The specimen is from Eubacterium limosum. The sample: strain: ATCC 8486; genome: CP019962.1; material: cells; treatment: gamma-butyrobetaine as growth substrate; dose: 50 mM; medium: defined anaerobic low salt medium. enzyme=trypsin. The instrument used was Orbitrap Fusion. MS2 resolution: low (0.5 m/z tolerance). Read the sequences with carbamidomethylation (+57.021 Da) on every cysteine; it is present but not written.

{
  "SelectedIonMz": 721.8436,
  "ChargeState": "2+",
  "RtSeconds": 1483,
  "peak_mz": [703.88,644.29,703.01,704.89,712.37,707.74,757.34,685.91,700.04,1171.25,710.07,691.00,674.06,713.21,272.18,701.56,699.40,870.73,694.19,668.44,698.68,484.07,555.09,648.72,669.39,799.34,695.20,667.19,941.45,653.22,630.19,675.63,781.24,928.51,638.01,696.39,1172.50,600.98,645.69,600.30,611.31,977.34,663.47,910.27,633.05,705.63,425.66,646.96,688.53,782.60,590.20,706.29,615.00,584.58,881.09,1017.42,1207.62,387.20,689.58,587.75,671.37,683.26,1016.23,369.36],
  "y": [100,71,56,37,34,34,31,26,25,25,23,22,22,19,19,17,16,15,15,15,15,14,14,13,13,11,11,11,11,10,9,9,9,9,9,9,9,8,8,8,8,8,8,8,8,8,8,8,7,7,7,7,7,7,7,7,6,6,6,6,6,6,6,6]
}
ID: EEQDALIEQDPR
Estimated confidence: near certain
Runners-up: none in contention
PTMs: none | Molecular formula: C59H95N17O25 | Intensity explained: 23% | Residues the ladder does not order: E1-D4, A5-L6, Q9-D10, P11-R12
Peaks accounted for: 272.18 [y2] | 644.29 [y5] | 757.34 [y6] | 941.45 [y8] | 799.34 [b7] | 928.51 [b8] | 484.07 [b4-H2O] | 555.09 [b5-H2O] | 781.24 [b7-H2O] | 910.27 [b8-H2O] | 712.37 [precursor-H2O 2+]